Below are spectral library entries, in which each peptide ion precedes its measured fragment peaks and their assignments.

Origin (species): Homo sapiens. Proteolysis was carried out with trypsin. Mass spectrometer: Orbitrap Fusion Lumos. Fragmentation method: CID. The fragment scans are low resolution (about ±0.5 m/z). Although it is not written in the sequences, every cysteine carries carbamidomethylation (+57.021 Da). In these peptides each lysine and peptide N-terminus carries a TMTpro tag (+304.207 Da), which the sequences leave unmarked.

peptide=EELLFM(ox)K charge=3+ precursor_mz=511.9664
214.2	11	?
267.8	43	?
291.0	13	?
295.2	24	?
299.9	260	y_2^2
338.8	11	?
364.2	44	?
372.6	18	?
373.3	999	y_3^2
388.4	29	?
395.4	168	b_4^2
429.3	12	?
429.9	155	y_4^2
434.2	11	?
450.3	18	?
451.4	351	y_1
452.5	33	y_1 isotope
459.3	13	?
468.3	31	?
468.9	452	b_5^2
470.1	12	?
475.9	19	?
480.0	14	?
485.2	38	?
486.3	16	?
489.7	16	?
490.7	144	?
491.9	13	?
494.1	111	?
495.4	22	?
496.5	16	?
497.4	16	?
499.9	19	?
503.0	102	?
505.9	71	?
533.6	10	?
542.4	421	b_6^2
550.7	22	?
563.4	16	?
572.1	12	?
580.2	20	?
597.3	25	?
598.4	414	y_2
676.5	178	b_3
678.0	12	?
745.5	100	y_3
771.4	14	?
788.4	31	?
789.4	598	b_4
790.5	98	b_4 isotope
936.5	127	b_5
937.5	23	b_5 isotope
Probability: 0.99

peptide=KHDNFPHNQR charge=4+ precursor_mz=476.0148
175.2	112	y_1
277.8	60	y_4^2
288.5	134	?
326.3	335	y_5^2
353.3	105	?
359.3	70	?
368.7	495	?
373.8	227	?
375.3	329	?
393.6	193	?
394.6	65	?
400.0	106	y_6^2
402.4	178	?
407.8	67	?
408.5	493	?
417.5	587	?
418.4	63	?
423.6	79	?
434.5	78	?
438.9	102	?
439.8	86	?
444.3	61	?
445.4	93	?
447.3	71	?
448.7	67	?
449.9	201	?
452.5	64	?
453.7	95	?
454.9	315	?
457.0	354	y_7^2
458.3	329	?
459.3	63	?
467.2	791	?
470.0	145	?
471.8	259	precursor-H2O^4
486.5	67	?
495.4	999	b_3^2
534.1	87	?
548.2	67	?
552.5	342	b_4^2
554.4	159	y_4
575.0	80	?
575.7	109	?
576.4	364	b_9^3
577.5	82	?
581.0	533	?
581.9	108	?
582.9	684	y_9^2
626.1	376	b_5^2
651.3	523	y_5
652.4	122	y_5 isotope
663.4	238	?
721.3	61	?
722.4	72	?
776.5	246	?
789.5	115	?
790.4	296	?
791.4	211	?
792.3	107	?
793.3	168	?
794.4	220	?
795.4	294	?
796.4	239	?
797.3	66	?
Probability: 0.99

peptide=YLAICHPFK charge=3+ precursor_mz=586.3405
217.3	36	?
294.7	35	?
348.5	254	y_3^2
383.4	39	b_4^2
392.9	61	?
404.3	85	?
408.1	102	?
417.0	130	y_4^2
451.4	279	y_1
452.3	58	y_1 isotope
463.3	39	b_5^2
486.5	212	?
496.7	39	y_5^2
497.4	38	?
518.0	270	?
532.0	602	b_6^2
533.0	37	?
549.0	59	?
550.4	31	?
553.6	73	?
556.2	79	?
564.6	33	?
565.6	44	?
568.3	30	?
569.1	83	?
570.7	45	?
574.5	41	?
575.3	50	?
577.9	100	?
580.5	124	?
581.4	47	?
598.6	232	y_2
645.0	86	b_8-H2O^2
652.4	109	b_3
653.7	120	b_8^2
654.6	41	?
655.3	54	?
662.7	48	?
694.4	30	?
695.5	999	y_3
696.4	312	y_3 isotope
697.2	43	?
764.4	62	?
765.5	223	b_4
766.7	79	b_4 isotope
768.5	81	?
798.8	199	?
799.6	251	?
800.4	189	?
801.3	310	?
802.2	302	?
832.8	51	?
834.5	57	?
925.5	352	b_5
926.5	159	b_5 isotope
975.5	45	y_5-NH3
1010.6	31	?
1011.6	35	?
1012.6	35	?
1014.4	31	?
1016.6	44	?
1017.6	46	?
1062.5	100	b_6
1063.6	75	b_6 isotope
Probability: 0.99

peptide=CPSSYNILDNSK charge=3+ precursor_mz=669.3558
343.3	36	?
429.4	39	?
432.2	106	?
440.5	106	?
450.6	118	?
451.5	975	y_1
452.5	47	y_1 isotope
465.3	124	b_1
489.1	46	?
497.3	56	y_6^2
507.4	199	b_6^2
520.5	49	?
538.5	210	y_2
545.8	69	?
550.0	53	?
563.9	999	b_7^2
564.9	44	?
566.4	37	?
598.6	43	?
608.5	38	?
612.8	38	?
620.3	694	b_8^2
622.0	36	?
625.8	75	?
631.5	39	?
632.7	90	?
633.7	80	?
634.4	96	y_3-H2O
635.5	148	?
636.8	58	?
637.4	42	?
641.7	77	?
642.7	54	?
644.6	36	?
647.9	382	?
649.3	106	b_3
651.5	217	?
652.5	151	?
653.3	97	?
654.2	140	?
657.2	275	?
657.9	269	?
659.7	50	?
660.7	98	?
663.3	662	precursor-H2O^3
720.5	38	?
726.4	48	?
735.0	104	b_10^2
736.5	54	b_4
749.3	56	?
750.3	194	?
767.4	231	y_4
768.7	75	?
769.6	89	b_11-H2O^2
777.7	106	?
778.5	966	b_11^2
862.4	59	y_5-H2O
863.4	96	?
880.4	81	y_5
890.5	56	?
899.5	83	b_5
925.6	46	?
1013.4	139	b_6
1126.6	112	b_7
Probability: 0.99

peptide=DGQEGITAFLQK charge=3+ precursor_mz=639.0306
290.4	25	?
347.0	33	?
388.3	19	?
389.3	23	?
420.5	51	?
451.4	399	y_1
452.5	115	y_1 isotope
456.1	26	?
492.9	19	?
494.4	35	?
503.3	35	b_7^2
504.0	23	?
506.5	37	y_6^2
530.1	387	b_8-H2O^2
539.0	201	b_8^2
548.3	16	?
561.4	41	y_2-H2O
562.5	50	?
563.4	17	?
565.1	16	?
566.7	21	?
578.2	17	?
579.4	414	y_2
580.3	129	y_2 isotope
582.7	32	?
589.9	17	?
598.3	22	?
601.7	23	?
603.9	209	?
609.9	37	?
611.4	32	?
612.6	956	b_9^2
618.0	124	?
619.1	34	?
620.8	32	?
621.5	53	?
622.4	22	?
623.4	16	?
624.1	21	?
624.8	26	?
625.8	37	?
627.6	66	?
628.3	31	?
630.4	93	?
631.8	19	?
633.2	272	precursor-H2O^3
634.0	22	?
669.1	999	b_10^2
675.5	27	?
676.3	26	?
692.5	101	y_3
693.4	29	y_3 isotope
694.4	18	?
701.3	16	?
733.1	217	b_11^2
734.6	16	?
748.1	21	?
792.5	17	?
839.5	43	y_4
840.3	23	y_4 isotope
904.4	33	b_6
905.4	26	?
1076.5	42	b_8
1077.6	19	b_8 isotope
Probability: 0.99